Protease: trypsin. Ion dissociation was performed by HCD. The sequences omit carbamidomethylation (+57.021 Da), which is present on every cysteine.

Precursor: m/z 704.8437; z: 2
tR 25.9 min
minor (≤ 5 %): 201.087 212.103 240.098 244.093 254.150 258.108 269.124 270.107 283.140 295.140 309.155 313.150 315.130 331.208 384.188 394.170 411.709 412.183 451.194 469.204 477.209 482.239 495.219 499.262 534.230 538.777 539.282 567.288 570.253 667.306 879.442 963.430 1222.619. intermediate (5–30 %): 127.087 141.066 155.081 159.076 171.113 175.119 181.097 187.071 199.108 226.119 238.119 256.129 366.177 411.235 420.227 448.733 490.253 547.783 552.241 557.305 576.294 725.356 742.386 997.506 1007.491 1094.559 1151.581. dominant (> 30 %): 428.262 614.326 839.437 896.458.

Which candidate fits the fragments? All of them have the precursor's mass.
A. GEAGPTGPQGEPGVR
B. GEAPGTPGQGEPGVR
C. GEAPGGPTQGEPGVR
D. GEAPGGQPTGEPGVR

A (GEAGPTGPQGEPGVR).

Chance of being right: 99%
Labelled peaks:
* 428.26 = y4
* 839.44 = y8
* 896.46 = y9
* 614.33 = y6
* 547.78 = y11(2+)
* 997.51 = y10
* 1094.56 = y11
* 187.07 = b2
* 175.12 = y1
* 238.12 = internal GPT-H2O
* 411.24 = y4-NH3
* 256.13 = internal GPT
* 576.29 = y12(2+)
* 742.39 = y7
* 155.08 = internal GP
* 199.11 = internal PT
* 159.08 = a2
* 181.10 = internal PT-H2O
* 171.11 = internal PT-CO
* 552.24 = b7-H2O
* 490.25 = y10-H2O(2+)
* 226.12 = internal PQ
* 557.31 = y5
* 1151.58 = y12
* 725.36 = y7-NH3
* 127.09 = internal GP-CO
* 448.73 = y9(2+)
* 539.28 = y11-H2O(2+)+i
* 538.78 = y11-H2O(2+)
* 495.22 = b6-H2O
* 567.29 = y12-H2O(2+)
* 384.19 = a5
* 283.14 = internal GPQ
* 258.11 = b3
* 315.13 = b4
* 412.18 = b5
* 313.15 = internal GPTG
* 240.10 = b3-H2O
* 254.15 = internal PGV
* 411.71 = y8-NH3(2+)
* 667.31 = b8
* 570.25 = b7
* 331.21 = y3
* 394.17 = b5-H2O
* 1222.62 = y13
* 201.09 = internal EA
* 499.26 = y10(2+)